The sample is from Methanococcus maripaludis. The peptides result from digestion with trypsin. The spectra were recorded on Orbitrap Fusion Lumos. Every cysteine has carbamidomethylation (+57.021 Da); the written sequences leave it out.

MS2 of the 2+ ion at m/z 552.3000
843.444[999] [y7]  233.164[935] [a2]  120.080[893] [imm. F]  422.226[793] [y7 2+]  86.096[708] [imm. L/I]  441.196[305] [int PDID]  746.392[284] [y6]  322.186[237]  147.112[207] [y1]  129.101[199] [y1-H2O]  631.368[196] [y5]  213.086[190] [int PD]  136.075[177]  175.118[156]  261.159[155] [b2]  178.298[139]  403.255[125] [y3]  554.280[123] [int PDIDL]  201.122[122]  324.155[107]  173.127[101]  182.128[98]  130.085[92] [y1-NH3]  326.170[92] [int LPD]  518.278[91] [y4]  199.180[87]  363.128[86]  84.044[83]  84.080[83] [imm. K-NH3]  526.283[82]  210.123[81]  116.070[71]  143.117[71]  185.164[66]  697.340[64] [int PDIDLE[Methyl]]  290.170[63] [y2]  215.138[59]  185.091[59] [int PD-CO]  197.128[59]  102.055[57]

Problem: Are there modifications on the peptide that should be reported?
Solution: Yes, the peptide is modified: methylation on E8.

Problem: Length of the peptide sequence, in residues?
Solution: Peptide length = 9 residues.

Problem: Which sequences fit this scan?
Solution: FLPDIDLE[Methyl]K - very likely, 90%

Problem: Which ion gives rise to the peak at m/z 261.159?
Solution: m/z 261.159 corresponds to b2, i.e. the first 2 residues (FL), charge 1+.

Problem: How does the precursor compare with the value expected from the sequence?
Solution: The theoretical value, m/z 552.3028, yields a relative error of -5.1 ppm.

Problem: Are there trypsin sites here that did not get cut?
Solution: No missed sites.